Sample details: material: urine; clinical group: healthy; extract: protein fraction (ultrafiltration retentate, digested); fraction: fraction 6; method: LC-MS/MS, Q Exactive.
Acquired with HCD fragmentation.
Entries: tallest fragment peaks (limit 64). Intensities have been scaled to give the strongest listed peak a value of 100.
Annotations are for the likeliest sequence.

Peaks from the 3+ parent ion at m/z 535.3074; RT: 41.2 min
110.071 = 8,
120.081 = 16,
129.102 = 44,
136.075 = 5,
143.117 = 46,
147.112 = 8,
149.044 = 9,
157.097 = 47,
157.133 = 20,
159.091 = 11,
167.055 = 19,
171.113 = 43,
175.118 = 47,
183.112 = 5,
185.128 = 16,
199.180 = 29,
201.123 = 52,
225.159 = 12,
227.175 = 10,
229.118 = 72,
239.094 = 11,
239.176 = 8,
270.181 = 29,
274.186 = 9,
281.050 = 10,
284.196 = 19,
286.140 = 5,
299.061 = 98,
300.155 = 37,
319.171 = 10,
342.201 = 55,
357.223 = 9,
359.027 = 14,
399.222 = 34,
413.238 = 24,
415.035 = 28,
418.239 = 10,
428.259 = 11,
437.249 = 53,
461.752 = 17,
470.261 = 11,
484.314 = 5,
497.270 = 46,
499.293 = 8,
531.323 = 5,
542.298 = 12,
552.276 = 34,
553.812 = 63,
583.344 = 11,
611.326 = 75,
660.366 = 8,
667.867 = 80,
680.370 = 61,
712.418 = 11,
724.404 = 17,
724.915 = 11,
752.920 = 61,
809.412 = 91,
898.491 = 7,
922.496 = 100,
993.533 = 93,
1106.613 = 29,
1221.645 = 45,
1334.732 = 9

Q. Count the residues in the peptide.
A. The peptide is 14 residues long.

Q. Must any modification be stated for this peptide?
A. No, nothing to report.

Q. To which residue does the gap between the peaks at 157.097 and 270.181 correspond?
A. The interval measures 113.084 and matches leucine or isoleucine (L/I), residue mass 113.084.

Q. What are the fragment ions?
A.
  175.118 y1
  274.186 y2
  437.249 y3
  552.276 y4
  680.370 y5
  809.412 y6
  922.496 y7
  461.752 y7++
  993.533 y8
  497.270 y8++
  1106.613 y9
  553.812 y9++
  1221.645 y10
  611.326 y10++
  1334.732 y11
  667.867 y11++
  724.404 y12++
  752.920 y13++
  157.097 b2
  270.181 b3
  129.102 a2
  143.117 internal GL-CO
  157.133 internal LA-CO
  171.113 internal GL
  185.128 internal LA
  199.180 internal LL-CO
  201.123 internal LD-CO
  227.175 internal LL
  229.118 internal LD
  284.196 internal GLL
  300.155 internal DLA
  342.201 internal LLD
  399.222 internal GLLD
  413.238 internal LDLA
  136.075 imm(Y)

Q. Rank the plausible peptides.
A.
- VGLLDLALEKDYVR	0.99

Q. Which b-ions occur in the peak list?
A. b2 and b3.